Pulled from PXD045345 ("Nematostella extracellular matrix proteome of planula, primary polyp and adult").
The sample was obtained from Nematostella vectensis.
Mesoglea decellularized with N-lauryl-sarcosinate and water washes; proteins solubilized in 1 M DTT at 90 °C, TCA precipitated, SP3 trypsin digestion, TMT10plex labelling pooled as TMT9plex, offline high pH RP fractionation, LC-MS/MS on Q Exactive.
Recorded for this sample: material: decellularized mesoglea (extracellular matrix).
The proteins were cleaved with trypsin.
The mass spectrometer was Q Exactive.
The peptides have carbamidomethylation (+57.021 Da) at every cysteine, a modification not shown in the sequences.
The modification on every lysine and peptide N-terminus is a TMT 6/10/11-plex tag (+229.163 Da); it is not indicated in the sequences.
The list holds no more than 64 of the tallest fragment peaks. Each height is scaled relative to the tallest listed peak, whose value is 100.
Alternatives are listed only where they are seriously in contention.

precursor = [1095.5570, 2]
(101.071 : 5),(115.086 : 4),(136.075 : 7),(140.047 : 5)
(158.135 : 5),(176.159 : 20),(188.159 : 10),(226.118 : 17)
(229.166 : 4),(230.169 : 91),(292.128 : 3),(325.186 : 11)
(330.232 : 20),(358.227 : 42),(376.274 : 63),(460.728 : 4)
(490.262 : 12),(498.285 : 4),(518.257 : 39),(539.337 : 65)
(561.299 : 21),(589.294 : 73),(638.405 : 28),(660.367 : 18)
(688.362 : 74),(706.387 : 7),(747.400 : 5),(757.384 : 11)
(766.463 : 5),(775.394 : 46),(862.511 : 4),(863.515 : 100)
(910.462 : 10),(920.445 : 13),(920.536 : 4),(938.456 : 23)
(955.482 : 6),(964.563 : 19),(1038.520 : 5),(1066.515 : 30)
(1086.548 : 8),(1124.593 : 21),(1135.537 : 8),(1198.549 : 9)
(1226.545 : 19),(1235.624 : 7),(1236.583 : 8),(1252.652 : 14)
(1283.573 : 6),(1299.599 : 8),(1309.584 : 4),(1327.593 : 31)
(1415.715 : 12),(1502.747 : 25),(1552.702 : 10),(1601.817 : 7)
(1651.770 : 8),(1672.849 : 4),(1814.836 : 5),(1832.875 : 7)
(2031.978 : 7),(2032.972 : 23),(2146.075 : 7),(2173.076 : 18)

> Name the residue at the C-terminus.
Lysine (K)

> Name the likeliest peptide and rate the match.
QCAVSYQCTPQVYK
Chance of being right: 0.99

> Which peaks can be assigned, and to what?
863.515: y5+, 230.169: tag ion, 688.362: b4+, 589.294: b3+, 539.337: y2+, 376.274: y1+, 775.394: b5+, 358.227: b1+, 518.257: b2+, 1327.593: b9+, 1066.515: b7+, 638.405: y3+, 1502.747: y10+, 938.456: b6+, 561.299: a3+, 1124.593: y7+, 330.232: a1+, 1226.545: b8+, 964.563: y6+, 660.367: a4+, 226.118: int PQ, 1252.652: y8+, 920.445: b6-H2O+, 490.262: a2+, 1415.715: y9+, 325.186: int PQV, 757.384: b5-H2O+, 1552.702: b11+, 910.462: a6+, 1198.549: a8+, 1651.770: b12+, 1299.599: a9+, 1086.548: p-H2O++, 1832.875: y13+, 1235.624: y8-NH3+, 136.075: Imm-Y, 1601.817: y11+, 101.071: Imm-Q, 747.400: a5+, 766.463: y4+, 1038.520: a7+, 1814.836: b13+, 1672.849: y12+, 1309.584: b9-H2O+, 292.128: int YQ

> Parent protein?
Uncharacterized protein (NEMVEDRAFT_v1g246962, A7SRM2), residues 83 to 96.

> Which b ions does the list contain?
b1, b2, b3, b4, b5, b6, b7, b8, b9, b11, b12 and b13.

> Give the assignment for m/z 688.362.
m/z 688.362 is identified as b4+, representing the first 4 residues (QCAV), charge 1+.